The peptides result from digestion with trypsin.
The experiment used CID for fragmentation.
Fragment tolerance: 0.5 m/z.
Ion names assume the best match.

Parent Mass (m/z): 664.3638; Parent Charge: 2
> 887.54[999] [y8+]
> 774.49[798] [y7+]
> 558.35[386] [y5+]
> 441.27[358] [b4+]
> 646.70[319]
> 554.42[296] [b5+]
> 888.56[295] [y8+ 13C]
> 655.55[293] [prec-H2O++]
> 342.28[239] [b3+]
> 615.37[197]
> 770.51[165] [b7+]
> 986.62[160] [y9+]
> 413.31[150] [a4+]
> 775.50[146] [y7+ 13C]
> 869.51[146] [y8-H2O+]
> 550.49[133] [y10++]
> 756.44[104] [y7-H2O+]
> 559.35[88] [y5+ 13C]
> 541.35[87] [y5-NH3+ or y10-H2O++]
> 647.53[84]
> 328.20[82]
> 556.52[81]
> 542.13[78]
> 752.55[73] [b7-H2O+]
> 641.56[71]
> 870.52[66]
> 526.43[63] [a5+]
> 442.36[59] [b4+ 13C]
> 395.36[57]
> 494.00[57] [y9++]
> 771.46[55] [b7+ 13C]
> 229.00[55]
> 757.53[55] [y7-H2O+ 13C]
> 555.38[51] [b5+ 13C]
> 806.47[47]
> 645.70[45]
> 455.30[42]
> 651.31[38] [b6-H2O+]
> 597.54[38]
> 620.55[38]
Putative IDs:
#1 IDLVIDTPTQGR (confidence 90%)
Modifications: none
Molecular formula: C57H98N16O20
Calculated monoisotopic mass: 1326.7143 Da
Precursor error: -1.0 ppm
Cleavages seen: 5 of 11
From protein: Carbamoyl phosphate synthase large chain (carB, A0A1M6BF67)
Location: 1010-1021
Species: Butyrivibrio fibrisolvens
Order not fixed by the main ion series: I1-D2, D6-T7, P8-R12